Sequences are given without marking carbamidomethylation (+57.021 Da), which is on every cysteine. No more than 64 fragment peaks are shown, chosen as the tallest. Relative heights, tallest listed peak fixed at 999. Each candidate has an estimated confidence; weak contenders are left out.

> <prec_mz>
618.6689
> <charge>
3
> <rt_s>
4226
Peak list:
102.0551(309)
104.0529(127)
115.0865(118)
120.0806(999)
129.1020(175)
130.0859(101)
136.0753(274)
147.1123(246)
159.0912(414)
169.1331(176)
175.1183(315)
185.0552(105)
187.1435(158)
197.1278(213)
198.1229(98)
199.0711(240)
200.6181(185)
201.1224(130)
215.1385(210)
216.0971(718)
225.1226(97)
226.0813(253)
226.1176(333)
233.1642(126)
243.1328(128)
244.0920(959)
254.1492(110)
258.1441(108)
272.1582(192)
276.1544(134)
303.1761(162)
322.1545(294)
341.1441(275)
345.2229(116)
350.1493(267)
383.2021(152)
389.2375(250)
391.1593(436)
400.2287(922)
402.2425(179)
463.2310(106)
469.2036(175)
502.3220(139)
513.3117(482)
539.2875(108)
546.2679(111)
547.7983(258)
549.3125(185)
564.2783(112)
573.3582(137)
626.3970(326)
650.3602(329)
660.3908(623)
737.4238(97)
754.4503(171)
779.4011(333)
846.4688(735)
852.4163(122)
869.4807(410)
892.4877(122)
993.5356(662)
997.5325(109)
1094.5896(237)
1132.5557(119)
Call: WYLTPVPQDQIIPGAR [99%]
Modifications: none; Formula: C87H132N22O23; Theoretical neutral mass: 1852.9836 Da; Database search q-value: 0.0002; Neutral mass: 1852.985 Da; Order taken from the database: W1-Y2, P5-V6, G14-A15
Marked peaks:
  400.2287 y4
  513.3117 y5
  159.0912 W immonium
  869.4807 y8
  226.1176 int(PGA)
  626.3970 y6
  175.1183 y1
  322.1545 a2
  341.1441 int(PQD)
  136.0753 Y immonium
  350.1493 b2
  547.7983 y10^2
  1094.5896 y10
  200.6181 y4^2
  469.2036 int(PQDQ)
  754.4503 y7
  303.1761 y3
  383.2021 y4-NH3
  564.2783 b4
  546.2679 b4-H2O
  997.5325 y9
  539.2875 y10-NH3^2
  463.2310 b3
  737.4238 y7-NH3

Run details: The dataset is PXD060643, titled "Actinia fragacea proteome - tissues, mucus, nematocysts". Sample organism: Actinia fragacea. Sample conditions: material: nematocysts; extract: SDT buffer protein extract, trypsin digest. Proteins were cut into peptides with trypsin. Instrument of acquisition: Q Exactive HF.